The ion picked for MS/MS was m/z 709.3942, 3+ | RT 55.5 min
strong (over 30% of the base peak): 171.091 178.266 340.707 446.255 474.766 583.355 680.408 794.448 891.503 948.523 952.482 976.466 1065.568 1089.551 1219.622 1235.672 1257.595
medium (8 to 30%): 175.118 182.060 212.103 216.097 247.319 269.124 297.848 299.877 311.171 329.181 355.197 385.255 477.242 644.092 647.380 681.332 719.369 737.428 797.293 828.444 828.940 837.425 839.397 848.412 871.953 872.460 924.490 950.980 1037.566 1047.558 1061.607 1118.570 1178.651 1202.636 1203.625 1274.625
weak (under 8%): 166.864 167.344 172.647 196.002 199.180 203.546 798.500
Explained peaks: {"y1": 175.118, "y3": 385.255, "y5": 583.355, "y6": 680.408, "y6^2+": 340.707, "y7": 737.428, "y8": 794.448, "y9": 891.503, "y9^2+": 446.255, "y10": 948.523, "y10^2+": 474.766, "y11": 1061.607, "b9": 839.397, "b10": 952.482, "b11": 1065.568, "b12": 1178.651, "b13": 1235.672, "b11-H2O": 1047.558, "a10": 924.490, "a11": 1037.566, "GPG internal": 212.103, "GPGG internal": 269.124}
Best candidate: ASLAASHSNLLLGPGGPPTPLR
Conf.: near certain
Alternative assignments: n/a
Share of listed intensity explained: 54%
Cleavages seen: 11 of 21
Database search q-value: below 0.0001
Neutral mass: 2125.161 Da
Residues whose order the peaks leave open: A1-N9, P18-T19, P20-L21

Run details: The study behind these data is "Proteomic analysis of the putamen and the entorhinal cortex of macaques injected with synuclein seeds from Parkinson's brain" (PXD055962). Sample conditions: organism: Papio (baboon). Digested with trypsin. The instrument in this experiment was Orbitrap Fusion Lumos; ions were fragmented by HCD.